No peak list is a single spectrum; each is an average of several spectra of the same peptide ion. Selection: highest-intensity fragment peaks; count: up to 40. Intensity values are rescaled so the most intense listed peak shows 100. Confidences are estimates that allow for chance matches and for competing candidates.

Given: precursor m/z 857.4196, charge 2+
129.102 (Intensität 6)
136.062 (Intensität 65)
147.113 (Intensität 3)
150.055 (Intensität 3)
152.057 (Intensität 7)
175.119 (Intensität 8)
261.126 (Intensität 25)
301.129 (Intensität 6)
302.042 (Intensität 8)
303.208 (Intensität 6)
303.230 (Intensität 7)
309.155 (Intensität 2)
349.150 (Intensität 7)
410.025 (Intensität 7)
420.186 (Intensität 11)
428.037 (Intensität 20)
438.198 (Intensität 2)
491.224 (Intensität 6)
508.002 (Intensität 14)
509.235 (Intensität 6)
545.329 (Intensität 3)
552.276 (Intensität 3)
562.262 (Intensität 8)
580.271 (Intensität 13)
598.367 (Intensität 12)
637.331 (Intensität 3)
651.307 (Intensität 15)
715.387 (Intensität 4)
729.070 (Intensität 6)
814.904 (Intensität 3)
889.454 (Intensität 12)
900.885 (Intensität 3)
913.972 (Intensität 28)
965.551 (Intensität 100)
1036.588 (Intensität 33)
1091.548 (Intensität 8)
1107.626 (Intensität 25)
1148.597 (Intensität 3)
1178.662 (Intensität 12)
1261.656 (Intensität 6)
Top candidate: ES[Phospho]APAAAAPAAQPALAAR - 90%
Matched intensity: 44% | Bond coverage: 6 of 17 | Source protein: Dihydrolipoyllysine-residue succinyltransferase component of 2-oxoglutarate dehydrogenase complex (sucB, P0AFG6) | Order not shown by the fragments: E1-A5, P9-Q12, P13-A17
Fragment assignments: y1+ = 175.119, y6+ = 598.367, y10+ = 965.551, y11+ = 1036.588, y12+ = 1107.626, y13+ = 1178.662, b5-H3PO4+ = 438.198, b6-H3PO4+ = 509.235, b7-H3PO4+ = 580.271, b8-H3PO4+ = 651.307

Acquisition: Sample from Escherichia coli. The method of fragmentation was HCD.